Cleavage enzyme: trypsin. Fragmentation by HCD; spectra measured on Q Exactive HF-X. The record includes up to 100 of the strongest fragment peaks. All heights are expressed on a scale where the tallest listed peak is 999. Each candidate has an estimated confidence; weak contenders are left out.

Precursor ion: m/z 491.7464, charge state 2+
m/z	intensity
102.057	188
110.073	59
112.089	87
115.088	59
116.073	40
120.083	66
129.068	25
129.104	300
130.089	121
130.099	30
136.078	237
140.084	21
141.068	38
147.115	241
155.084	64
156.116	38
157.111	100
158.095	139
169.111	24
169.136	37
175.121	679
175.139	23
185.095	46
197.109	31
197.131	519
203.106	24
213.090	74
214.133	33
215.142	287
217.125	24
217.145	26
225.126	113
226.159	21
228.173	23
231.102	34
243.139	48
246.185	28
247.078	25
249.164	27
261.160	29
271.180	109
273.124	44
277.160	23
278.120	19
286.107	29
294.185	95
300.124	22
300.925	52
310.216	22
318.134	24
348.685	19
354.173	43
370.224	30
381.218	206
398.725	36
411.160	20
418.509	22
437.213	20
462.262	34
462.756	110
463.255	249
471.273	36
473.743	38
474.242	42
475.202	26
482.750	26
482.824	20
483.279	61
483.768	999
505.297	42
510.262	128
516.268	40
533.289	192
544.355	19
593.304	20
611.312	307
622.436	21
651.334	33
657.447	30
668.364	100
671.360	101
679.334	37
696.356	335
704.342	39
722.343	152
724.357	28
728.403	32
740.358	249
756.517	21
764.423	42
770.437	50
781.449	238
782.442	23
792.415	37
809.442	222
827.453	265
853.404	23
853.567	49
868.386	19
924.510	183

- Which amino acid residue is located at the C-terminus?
  The residue is lysine (K).

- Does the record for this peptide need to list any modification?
  No, none.

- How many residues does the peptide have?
  It contains 8 residues.

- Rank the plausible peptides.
  ELETESFK (confidence 0.99)

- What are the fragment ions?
  611.31: y5, 129.10: y1-H2O, 215.14: a2, 740.36: y6, 147.12: y1, 381.22: y3, 102.06: a1, 722.34: y6-H2O, 510.26: y4, 130.09: y1-NH3, 225.13: b2-H2O, 294.19: y2, 120.08: immonium F, 243.14: b2, 354.17: b3-H2O, 318.13: int. TES, 277.16: y2-NH3, 300.12: int. TES-H2O, 593.30: y5-H2O

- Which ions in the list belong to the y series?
  y1, y2, y3, y4, y5 and y6.

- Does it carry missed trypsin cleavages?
  No missed sites.

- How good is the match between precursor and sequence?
  The mass error is +13.0 ppm, as the calculated m/z is 491.7400.

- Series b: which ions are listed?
  b2.